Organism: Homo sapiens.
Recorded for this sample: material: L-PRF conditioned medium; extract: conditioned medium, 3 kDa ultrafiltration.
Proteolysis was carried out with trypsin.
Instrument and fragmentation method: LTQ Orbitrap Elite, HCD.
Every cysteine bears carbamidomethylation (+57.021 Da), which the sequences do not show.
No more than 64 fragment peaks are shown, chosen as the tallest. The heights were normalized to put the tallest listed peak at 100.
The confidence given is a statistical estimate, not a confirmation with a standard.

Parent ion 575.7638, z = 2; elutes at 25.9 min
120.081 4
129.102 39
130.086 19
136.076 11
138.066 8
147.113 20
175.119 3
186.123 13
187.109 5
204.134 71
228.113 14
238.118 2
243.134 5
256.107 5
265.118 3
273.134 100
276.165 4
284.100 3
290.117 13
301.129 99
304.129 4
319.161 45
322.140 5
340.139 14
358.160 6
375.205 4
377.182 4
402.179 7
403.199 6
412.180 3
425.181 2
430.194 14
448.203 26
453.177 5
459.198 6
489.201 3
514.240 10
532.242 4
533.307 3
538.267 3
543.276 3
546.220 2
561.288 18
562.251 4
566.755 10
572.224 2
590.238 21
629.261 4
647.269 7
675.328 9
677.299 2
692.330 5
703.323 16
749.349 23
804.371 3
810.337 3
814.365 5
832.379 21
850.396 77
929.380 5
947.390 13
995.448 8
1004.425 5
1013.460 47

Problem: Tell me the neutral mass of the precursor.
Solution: Take the m/z, subtract 1.00728, multiply what remains by 2, and you get 1149.513 Da.

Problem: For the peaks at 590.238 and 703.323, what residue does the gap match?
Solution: Observed 113.085, residue mass 113.084, matched to leucine or isoleucine (L/I).

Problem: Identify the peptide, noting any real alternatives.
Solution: HYTGMLEDGK, probability 99%

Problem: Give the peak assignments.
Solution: a2 at 273.134, b2 at 301.129, y8 at 850.396, y2 at 204.134, y9 at 1013.460, y3 at 319.161, y1-H2O at 129.102, y4 at 448.203, y7 at 749.349, b5 at 590.238, y1 at 147.113, y1-NH3 at 130.086, y5 at 561.288, b6 at 703.323, y4-H2O at 430.194, y2-H2O at 186.123, int. TGM at 290.117, b8 at 947.390, Imm-Y at 136.076, precursor-H2O++ at 566.755, a6 at 675.328, y9-H2O at 995.448, b3 at 402.179, int. LED at 358.160, int. TGML at 403.199, b4 at 459.198, y2-NH3 at 187.109, y6 at 692.330, int. LE at 243.134, int. YTG at 322.140, int. YTGM at 453.177, b8-H2O at 929.380, int. YTG-H2O at 304.129, y5-H2O at 543.276, int. YT at 265.118, int. MLED at 489.201, b5-H2O at 572.224

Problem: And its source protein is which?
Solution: Peptidyl-prolyl cis-trans isomerase FKBP1A (FKBP1A, P62942), residues 26 to 35 (other genes whose proteins hold it: 1).

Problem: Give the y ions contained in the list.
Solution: y1, y2, y3, y4, y5, y6, y7, y8 and y9.

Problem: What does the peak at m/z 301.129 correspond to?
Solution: Assignment for m/z 301.129: b2, i.e. the first 2 residues (HY), charge 1+.

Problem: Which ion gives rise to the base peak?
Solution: The peak at m/z 273.134 is a2: the first 2 residues (HY), charge 1+, minus CO.